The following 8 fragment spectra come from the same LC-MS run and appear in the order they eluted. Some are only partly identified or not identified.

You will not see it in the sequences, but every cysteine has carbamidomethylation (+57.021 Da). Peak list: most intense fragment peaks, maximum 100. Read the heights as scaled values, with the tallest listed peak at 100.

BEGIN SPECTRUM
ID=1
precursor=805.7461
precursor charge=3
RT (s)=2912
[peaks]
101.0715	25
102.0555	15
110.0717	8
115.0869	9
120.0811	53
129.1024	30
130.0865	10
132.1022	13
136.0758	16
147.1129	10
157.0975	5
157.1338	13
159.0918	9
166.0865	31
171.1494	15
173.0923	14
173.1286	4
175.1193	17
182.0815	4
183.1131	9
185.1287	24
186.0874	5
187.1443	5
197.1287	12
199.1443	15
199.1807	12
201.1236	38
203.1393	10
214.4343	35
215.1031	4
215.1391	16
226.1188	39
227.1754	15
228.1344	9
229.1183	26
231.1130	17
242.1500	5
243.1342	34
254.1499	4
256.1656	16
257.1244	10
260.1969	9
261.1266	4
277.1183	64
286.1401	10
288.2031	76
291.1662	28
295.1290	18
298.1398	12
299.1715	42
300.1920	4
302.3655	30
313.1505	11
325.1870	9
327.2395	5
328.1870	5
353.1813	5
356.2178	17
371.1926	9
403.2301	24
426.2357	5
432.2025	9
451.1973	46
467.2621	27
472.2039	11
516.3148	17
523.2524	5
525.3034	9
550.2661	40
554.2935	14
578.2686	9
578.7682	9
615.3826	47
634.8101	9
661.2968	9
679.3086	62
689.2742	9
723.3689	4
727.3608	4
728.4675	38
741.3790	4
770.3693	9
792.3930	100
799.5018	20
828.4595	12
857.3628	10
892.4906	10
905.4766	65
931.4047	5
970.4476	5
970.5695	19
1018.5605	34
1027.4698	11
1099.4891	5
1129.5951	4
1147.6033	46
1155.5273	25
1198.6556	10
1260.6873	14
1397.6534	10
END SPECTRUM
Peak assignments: y1 +R at 175.1193; y2 +I at 288.2031; y3 +D at 403.2301; y4 +I at 516.3148; y5 +V at 615.3826; y6 +I at 728.4675; y7 +A at 799.5018; y9 +GN at 970.5695; b2 +EV at 229.1183; b7 at 741.3790; b3-H2O at 298.1398; b5-H2O at 523.2524; b7-H2O at 723.3689; a1 at 102.0555; a2 at 201.1236; int NAI at 299.1715; int SLV at 300.1920; int SPQ at 313.1505; int LVD at 328.1870; int PQSL at 426.2357; int PQSLV at 525.3034; immonium Q at 101.0715
Rank 1: EVSPQSLVDLM(+15.99)NN(+0.98)GNAIVIDIR with an M+1 precursor
Confidence: more likely than not
Other contenders: EVSPQSLVDLM(+15.99)N(+0.98)NGNAIVIDIR with an M+1 precursor [less likely]; EVSPQSLVDLM(+15.99)NNGNAIVIDIR with an M+2 precursor [less likely]
A deamidated peptide is hard to tell from a heavier isotope of the unmodified one.
Measured neutral mass: 2414.216 Da (M+1 peak)

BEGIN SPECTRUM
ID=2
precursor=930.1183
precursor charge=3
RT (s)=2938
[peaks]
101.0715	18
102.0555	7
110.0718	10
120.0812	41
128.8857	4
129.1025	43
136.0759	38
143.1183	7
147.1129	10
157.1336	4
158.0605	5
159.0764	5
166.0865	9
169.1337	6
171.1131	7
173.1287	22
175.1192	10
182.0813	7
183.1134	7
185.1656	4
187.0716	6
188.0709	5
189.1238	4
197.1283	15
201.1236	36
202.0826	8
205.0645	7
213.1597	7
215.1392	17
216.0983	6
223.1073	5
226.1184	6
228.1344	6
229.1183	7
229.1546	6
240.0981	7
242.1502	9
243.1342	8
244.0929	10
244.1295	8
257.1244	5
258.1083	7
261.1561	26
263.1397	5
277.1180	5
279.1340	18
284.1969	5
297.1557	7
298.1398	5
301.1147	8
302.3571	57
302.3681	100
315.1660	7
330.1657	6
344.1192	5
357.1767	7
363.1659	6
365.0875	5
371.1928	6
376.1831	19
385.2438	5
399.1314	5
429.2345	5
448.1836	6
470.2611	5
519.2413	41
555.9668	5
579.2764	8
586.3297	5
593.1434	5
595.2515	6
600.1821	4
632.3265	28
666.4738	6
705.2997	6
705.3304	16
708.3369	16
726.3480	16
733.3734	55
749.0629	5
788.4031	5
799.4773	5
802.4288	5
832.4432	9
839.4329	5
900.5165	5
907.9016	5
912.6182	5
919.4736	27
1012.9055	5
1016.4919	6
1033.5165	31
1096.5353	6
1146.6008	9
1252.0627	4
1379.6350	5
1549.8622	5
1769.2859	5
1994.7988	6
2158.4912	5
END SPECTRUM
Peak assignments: y1 +K at 147.1129; y2 +N at 261.1561; y3 +D at 376.1831; y4 +E(+14.02) at 519.2413; y5 +I at 632.3265; y6 +T at 733.3734; y7 +V at 832.4432; y8 +S at 919.4736; y9 +N at 1033.5165; y10 +I at 1146.6008; b2 +IS at 201.1236; b5 +YSQ at 579.2764; b6 +F at 726.3480; b7 +L at 839.4329; b9 +QE at 1096.5353; y1-H2O at 129.1025; y2-NH3 at 244.1295; y9-NH3 at 1016.4919; b2-H2O at 183.1134; b6-H2O at 708.3369; a2 at 173.1287; int INS-H2O at 297.1557; int DQG at 301.1147; int INS at 315.1660; int QEV at 357.1767; int SQF at 363.1659; int LQE at 371.1928; int LQEV at 470.2611; immonium Q at 101.0715; immonium E at 102.0555; immonium F at 120.0812; immonium Y at 136.0759
Rank 1: ISYSQFLQEVDQGM(+15.99)INSVTIE(+14.02)DNK
Confidence: highly likely
Elemental formula: C120H190N30O44S
Measured neutral mass: 2787.333 Da

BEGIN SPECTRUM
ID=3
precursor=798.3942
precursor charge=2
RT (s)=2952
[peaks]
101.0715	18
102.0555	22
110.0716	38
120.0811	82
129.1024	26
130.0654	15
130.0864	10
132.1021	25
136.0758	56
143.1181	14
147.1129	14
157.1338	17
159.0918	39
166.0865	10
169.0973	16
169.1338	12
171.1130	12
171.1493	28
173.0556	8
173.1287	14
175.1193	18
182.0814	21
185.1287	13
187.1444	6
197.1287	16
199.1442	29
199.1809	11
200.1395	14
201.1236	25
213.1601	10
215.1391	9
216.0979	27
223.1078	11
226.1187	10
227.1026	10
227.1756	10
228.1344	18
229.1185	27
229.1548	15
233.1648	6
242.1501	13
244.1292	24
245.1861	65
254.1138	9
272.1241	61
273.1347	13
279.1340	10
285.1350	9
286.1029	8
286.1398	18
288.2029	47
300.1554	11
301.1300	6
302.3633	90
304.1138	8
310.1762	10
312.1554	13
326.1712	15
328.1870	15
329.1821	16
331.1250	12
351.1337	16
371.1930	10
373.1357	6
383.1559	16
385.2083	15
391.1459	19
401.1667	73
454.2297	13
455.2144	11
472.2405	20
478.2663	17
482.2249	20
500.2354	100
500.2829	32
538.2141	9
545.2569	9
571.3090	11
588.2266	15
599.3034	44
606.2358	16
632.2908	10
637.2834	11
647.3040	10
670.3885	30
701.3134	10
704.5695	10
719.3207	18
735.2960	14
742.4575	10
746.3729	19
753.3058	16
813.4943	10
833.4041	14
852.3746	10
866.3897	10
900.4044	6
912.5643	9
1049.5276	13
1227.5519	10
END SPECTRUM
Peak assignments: y1 +L at 132.1021; y2 +L at 245.1861; b2 +DG at 173.0556; b3 +V at 272.1241; b4 +E at 401.1667; b5 +V at 500.2354; b6 +V at 599.3034; b7 +F at 746.3729; b8 +S at 833.4041; y2-H2O at 227.1756; b3-H2O at 254.1138; b4-H2O at 383.1559; b5-H2O at 482.2249; a3 at 244.1292; a5 at 472.2405; a6 at 571.3090; int STD-H2O at 286.1029; int GVE at 286.1398; int STD at 304.1138; int VEV-H2O at 310.1762; int VEV at 328.1870; int SQL at 329.1821; int DSQ at 331.1250; int GVEV at 385.2083; int SSTD at 391.1459; immonium Q at 101.0715; immonium E at 102.0555; immonium F at 120.0811
Rank 1: DGVEVVFSSTDSQLL
Confidence: almost certain
Elemental formula: C69H110N16O27
Measured neutral mass: 1594.774 Da

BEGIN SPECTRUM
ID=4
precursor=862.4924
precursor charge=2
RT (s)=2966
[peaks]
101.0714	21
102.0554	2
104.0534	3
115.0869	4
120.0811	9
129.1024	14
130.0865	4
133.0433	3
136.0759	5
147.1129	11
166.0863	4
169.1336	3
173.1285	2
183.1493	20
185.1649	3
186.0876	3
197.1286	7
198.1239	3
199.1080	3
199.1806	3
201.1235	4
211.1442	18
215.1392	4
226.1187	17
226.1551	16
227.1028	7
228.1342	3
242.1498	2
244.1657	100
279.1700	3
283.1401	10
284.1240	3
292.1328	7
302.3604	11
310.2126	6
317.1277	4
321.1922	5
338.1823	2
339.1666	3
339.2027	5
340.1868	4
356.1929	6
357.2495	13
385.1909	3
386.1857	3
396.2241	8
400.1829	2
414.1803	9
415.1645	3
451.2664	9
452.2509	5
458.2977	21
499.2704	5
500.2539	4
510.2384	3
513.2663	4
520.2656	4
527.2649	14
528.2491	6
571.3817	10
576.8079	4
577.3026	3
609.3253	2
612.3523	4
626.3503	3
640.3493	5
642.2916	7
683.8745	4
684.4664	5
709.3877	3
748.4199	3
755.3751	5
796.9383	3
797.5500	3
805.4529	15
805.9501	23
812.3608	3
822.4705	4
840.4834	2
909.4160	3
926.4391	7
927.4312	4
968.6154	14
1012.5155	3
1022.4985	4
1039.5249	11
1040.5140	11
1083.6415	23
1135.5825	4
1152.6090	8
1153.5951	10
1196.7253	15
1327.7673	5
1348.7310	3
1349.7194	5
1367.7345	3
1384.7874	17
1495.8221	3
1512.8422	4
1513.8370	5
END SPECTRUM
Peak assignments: y1 +K at 147.1129; y2 +P at 244.1657; y3 +L at 357.2495; y4 +T at 458.2977; y5 +I at 571.3817; y6 +L at 684.4664; y7 +L at 797.5500; y9 +GN at 968.6154; y10 +D at 1083.6415; y11 +I at 1196.7253; y12 +M at 1327.7673; y13 +G at 1384.7874; y14 +Q at 1512.8422; y15^2 +P at 805.4529; b2 +LP at 211.1442; b3 +Q at 339.2027; b4 +G at 396.2241; b5 +M at 527.2649; b6 +I at 640.3493; b7 +D at 755.3751; b9 +GN at 926.4391; b10 +L at 1039.5249; b11 +L at 1152.6090; y1-H2O at 129.1024; y1-NH3 at 130.0865; y2-H2O at 226.1551; y14-NH3 at 1495.8221; y14-NH3^2 at 748.4199; y15-NH3^2 at 796.9383; b3-H2O at 321.1922; b5-NH3 at 510.2384; b9-NH3 at 909.4160; b10-NH3 at 1022.4985; b11-NH3 at 1135.5825; b13-H2O at 1348.7310; b13-NH3 at 1349.7194; a2 at 183.1493; a5 at 499.2704; a6 at 612.3523; int QG at 186.0876; int IT-H2O at 197.1286; int PQ-CO at 198.1239; int IT at 215.1392; int PQ at 226.1187; int NL at 228.1342; int PQG at 283.1401; int QGM at 317.1277; int IDGN at 400.1829; int PQGM at 414.1803; int PQGMID at 642.2916; immonium Q at 101.0714; immonium M at 104.0534; y15^2 13C at 805.9501; y14 13C at 1513.8370
Rank 1: LPQGMIDGNLLITLPK with an M+1 precursor
Confidence: highly likely
Elemental formula: C78H135N19O22S
Measured neutral mass: 1722.970 Da (M+1 peak)

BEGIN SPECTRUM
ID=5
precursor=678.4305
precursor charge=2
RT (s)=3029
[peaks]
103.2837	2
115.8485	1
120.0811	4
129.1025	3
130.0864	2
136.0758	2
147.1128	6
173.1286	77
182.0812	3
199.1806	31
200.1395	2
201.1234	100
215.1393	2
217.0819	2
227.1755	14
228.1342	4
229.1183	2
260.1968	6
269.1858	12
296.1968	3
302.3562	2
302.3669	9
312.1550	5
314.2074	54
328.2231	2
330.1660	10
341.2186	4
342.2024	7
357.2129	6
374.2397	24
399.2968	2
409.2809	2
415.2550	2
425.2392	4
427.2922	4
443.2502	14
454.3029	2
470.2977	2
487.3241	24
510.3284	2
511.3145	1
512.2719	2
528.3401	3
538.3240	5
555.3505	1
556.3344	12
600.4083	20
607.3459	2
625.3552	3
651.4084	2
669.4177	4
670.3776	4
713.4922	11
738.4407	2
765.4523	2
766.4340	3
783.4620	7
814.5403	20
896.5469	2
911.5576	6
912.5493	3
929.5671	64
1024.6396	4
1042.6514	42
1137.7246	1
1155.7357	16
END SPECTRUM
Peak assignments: y1 +K at 147.1128; y2 +L at 260.1968; y3 +N at 374.2397; y4 +L at 487.3241; y5 +L at 600.4083; y6 +L at 713.4922; y7 +T at 814.5403; y8 +D at 929.5671; y9 +I at 1042.6514; y10 +L at 1155.7357; b2 +SL at 201.1234; b3 +L at 314.2074; b4 +I at 427.2922; y1-H2O at 129.1025; y1-NH3 at 130.0864; y3-NH3 at 357.2129; y4-NH3 at 470.2977; y8-H2O at 911.5576; y8-NH3 at 912.5493; y9-H2O at 1024.6396; y10-H2O at 1137.7246; b3-H2O at 296.1968; b4-H2O at 409.2809; b6-H2O at 625.3552; b7-H2O at 738.4407; a2 at 173.1286; a4 at 399.2968; precursor-H2O^2 at 669.4177; int LL-CO at 199.1806; int LN-CO at 200.1395; int TL at 215.1393; int DT at 217.0819; int LL at 227.1755; int LN at 228.1342; int ID at 229.1183; int IDT-H2O at 312.1550; int TLL at 328.2231; int IDT at 330.1660; int LLN at 341.2186; int LID at 342.2024; int LIDT at 443.2502; int LLLN at 454.3029
Rank 1: SLLIDTLLLNLK
Confidence: almost certain
Elemental formula: C63H114N14O18
Measured neutral mass: 1354.846 Da

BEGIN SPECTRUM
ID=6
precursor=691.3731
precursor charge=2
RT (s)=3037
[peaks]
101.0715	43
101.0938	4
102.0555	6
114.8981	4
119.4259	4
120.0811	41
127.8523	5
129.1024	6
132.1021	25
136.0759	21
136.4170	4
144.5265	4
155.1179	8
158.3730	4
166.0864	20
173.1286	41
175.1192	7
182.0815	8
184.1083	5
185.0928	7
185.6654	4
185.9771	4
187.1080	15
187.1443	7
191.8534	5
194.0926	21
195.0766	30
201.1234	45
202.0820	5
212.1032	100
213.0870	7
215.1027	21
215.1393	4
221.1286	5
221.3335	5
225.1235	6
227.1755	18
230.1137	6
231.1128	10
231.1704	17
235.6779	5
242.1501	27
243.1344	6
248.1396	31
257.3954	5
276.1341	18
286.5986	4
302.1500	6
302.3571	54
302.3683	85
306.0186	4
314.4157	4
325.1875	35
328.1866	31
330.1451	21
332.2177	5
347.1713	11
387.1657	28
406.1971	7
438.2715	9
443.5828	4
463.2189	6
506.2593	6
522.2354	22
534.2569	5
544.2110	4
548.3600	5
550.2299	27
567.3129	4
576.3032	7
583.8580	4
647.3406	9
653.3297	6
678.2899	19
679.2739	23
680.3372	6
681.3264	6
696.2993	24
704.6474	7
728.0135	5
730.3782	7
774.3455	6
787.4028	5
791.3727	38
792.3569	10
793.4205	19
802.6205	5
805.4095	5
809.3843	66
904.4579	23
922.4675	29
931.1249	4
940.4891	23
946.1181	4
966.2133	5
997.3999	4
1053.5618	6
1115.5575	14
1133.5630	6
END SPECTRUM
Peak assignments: y1 +L at 132.1021; y2 +V at 231.1704; y3 +T at 332.2177; b2 +QF at 276.1341; b3 +A at 347.1713; b6 +GYE at 696.2993; b7 +L at 809.3843; b8 +L at 922.4675; b3-NH3 at 330.1451; b4-NH3 at 387.1657; b5-NH3 at 550.2299; b6-H2O at 678.2899; b6-NH3 at 679.2739; b7-H2O at 791.3727; b7-NH3 at 792.3569; b8-H2O at 904.4579; b10-H2O at 1133.5630; a1 at 101.0715; a2 at 248.1396; int YEL at 406.1971; int GYEL at 463.2189; immonium E at 102.0555; immonium F at 120.0811; immonium Y at 136.0759
Rank 1: QFAGYELLQTVL
Confidence: almost certain
Elemental formula: C65H100N14O19
Measured neutral mass: 1380.732 Da

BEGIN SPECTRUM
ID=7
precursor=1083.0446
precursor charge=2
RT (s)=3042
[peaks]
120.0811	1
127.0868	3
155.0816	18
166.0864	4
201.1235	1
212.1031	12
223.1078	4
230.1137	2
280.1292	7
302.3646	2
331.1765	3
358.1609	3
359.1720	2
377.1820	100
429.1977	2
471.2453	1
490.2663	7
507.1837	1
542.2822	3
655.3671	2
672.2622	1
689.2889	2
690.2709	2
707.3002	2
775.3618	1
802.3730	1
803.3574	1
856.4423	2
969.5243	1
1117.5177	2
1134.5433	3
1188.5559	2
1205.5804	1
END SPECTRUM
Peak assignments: y1 +F at 166.0864; y2 +G at 223.1078; y3 +G at 280.1292; y4 +P at 377.1820; y5 +L at 490.2663; b2 +SL at 201.1235; b6 at 707.3002; b10 at 1134.5433; b11 +A at 1205.5804; y4-H2O at 359.1720; b6-H2O at 689.2889; b6-NH3 at 690.2709; b7-H2O at 802.3730; b7-NH3 at 803.3574; b10-NH3 at 1117.5177; b11-NH3 at 1188.5559; int PG-CO at 127.0868; int PG at 155.0816; int PGG at 212.1031; int IED at 358.1609; int AIED at 429.1977; int IEDL at 471.2453; int DNNY at 507.1837; immonium F at 120.0811
Rank 1: SLDNNYLSNIAIEDLLPGGF
Confidence: highly likely
Elemental formula: C97H149N23O33
Measured neutral mass: 2164.075 Da

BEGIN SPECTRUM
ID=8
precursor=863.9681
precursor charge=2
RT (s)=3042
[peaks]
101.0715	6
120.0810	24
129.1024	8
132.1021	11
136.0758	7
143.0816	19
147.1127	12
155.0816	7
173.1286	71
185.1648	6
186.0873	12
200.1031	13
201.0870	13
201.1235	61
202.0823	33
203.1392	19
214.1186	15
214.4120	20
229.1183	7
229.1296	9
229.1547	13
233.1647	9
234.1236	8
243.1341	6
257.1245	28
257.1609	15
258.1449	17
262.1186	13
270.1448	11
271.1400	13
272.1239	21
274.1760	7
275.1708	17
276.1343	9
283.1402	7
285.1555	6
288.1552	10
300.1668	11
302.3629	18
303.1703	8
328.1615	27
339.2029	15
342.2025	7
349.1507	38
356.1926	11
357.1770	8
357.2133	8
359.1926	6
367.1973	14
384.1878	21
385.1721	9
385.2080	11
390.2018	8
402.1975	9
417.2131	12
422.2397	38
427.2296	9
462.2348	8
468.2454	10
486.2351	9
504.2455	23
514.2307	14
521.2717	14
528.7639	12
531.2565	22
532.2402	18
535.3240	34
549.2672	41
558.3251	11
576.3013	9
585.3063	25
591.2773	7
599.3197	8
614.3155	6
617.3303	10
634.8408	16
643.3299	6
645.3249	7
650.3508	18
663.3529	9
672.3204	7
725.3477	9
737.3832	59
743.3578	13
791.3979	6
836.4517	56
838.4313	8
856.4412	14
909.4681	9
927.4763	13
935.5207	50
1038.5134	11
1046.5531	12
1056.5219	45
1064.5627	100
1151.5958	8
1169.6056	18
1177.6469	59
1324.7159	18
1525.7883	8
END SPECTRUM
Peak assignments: y1 +L at 132.1021; y2 +A at 203.1392; y3 +A at 274.1760; y7 at 558.3251; b2 +Q(+0.98)A at 201.0870; b3 +A at 272.1239; b4 +I at 385.2080; b6 +TQ at 614.3155; b7 +E at 743.3578; b8 +L at 856.4412; b9 +A at 927.4763; b10 +E at 1056.5219; b11 +I at 1169.6056; y14-H2O at 1324.7159; b4-H2O at 367.1973; b5-H2O at 468.2454; b7-H2O at 725.3477; b8-H2O at 838.4313; b9-H2O at 909.4681; b10-H2O at 1038.5134; b11-H2O at 1151.5958; a4 at 357.2133; immonium Q at 101.0715
Rank 1: Q(+0.98)AAITQELAEIVGGAAAL
Confidence: almost certain
Elemental formula: C75H127N19O27
Measured neutral mass: 1725.922 Da

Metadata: The sample is from Legionella pneumophila. The study asks how transmembrane-domain effectors of Legionella pneumophila are secreted by the type IVb (Dot/Icm) secretion system. Bacterial crude membranes were separated on a sucrose density gradient into 12 fractions, and fractions were analysed by in-gel digestion and LC-MS/MS to profile effector localisation. Some inner membrane samples were urea-extracted before analysis. Protease: trypsin. MS2 spectra: HCD, acquired on Q Exactive.